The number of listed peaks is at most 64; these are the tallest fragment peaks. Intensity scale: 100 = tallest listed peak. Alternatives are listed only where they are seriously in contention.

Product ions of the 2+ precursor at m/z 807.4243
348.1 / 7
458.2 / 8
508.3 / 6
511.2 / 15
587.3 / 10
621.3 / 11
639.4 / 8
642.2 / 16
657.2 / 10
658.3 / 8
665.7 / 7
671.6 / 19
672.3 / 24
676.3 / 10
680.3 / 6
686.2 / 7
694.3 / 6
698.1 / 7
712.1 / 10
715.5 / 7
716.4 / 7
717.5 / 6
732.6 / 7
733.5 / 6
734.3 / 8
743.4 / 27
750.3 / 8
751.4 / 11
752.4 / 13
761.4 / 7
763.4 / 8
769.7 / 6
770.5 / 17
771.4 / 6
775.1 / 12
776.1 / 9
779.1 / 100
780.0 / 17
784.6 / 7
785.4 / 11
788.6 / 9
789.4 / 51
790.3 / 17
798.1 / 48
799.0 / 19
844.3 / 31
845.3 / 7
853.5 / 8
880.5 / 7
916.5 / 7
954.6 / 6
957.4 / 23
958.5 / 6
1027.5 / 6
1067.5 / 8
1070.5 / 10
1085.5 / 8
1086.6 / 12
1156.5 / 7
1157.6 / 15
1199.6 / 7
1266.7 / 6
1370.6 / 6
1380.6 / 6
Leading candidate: ELTLSLLTTMYNSK [secure]
Modifications: none; Theoretical neutral mass: 1612.8382 Da; Precursor mass error: -2.6 ppm; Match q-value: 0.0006; Precursor neutral mass: 1612.834 Da; Peptide ends: one end was not made by the enzyme; Residues the ladder does not order: E1-L2, T3-L4, S13-K14
Fragment annotation: prec-H2O²⁺ (798.1) | y7 (844.3) | y6 (743.4) | y8 (957.4) | b7 (770.5) | y5 (642.2) | y4 (511.2) | y10 (1157.6) | b7-H2O (752.4) | b6 (657.2) | y9 (1070.5) | b8-H2O (853.5) | b10-H2O (1085.5) | b6-H2O (639.4) | y3 (348.1) | y7 13C (845.3) | y12²⁺ (686.2) | b9-H2O (954.6) | b11 (1266.7) | y8 13C (958.5) | b7 13C (771.4) | b12 (1380.6)

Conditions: The spectra come from Orbitrap Fusion ETD, and fragmentation was by CID. The fragment scans are low resolution (about ±0.5 m/z). The peptides are synthetic standards.